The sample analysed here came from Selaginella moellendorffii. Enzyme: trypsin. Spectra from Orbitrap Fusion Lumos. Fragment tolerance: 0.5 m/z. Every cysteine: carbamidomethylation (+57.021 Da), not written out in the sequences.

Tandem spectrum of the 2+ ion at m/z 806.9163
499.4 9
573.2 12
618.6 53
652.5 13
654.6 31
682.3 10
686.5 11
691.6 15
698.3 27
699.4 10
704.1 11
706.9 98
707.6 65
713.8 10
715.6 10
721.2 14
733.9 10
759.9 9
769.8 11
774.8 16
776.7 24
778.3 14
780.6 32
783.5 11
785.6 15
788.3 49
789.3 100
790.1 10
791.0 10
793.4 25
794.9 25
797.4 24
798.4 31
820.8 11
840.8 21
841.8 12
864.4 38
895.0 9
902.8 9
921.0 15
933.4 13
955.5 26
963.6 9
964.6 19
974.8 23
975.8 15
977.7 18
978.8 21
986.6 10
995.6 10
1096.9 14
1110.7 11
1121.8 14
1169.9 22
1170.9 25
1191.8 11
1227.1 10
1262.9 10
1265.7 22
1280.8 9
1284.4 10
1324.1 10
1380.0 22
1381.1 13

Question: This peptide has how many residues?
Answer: A total of 15 residues.

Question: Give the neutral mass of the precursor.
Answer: 1611.818 Da, from (m/z − 1.00728) × 2.

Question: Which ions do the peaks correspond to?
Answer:
y6 618.6
y9 +DQI 974.8
y10 +F 1121.8
y12 +GS 1265.7
y13++ +F 706.9
b9 995.6
b12 +GDI 1280.8
b13 +V 1380.0
b9-H2O 977.7
y9 13C 975.8
b13 13C 1381.1

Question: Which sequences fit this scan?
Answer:
- SIFGSFDQIGDIVSK - 99%

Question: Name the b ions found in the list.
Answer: b9, b12 and b13.

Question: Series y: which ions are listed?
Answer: y6, y9, y10, y12 and y13.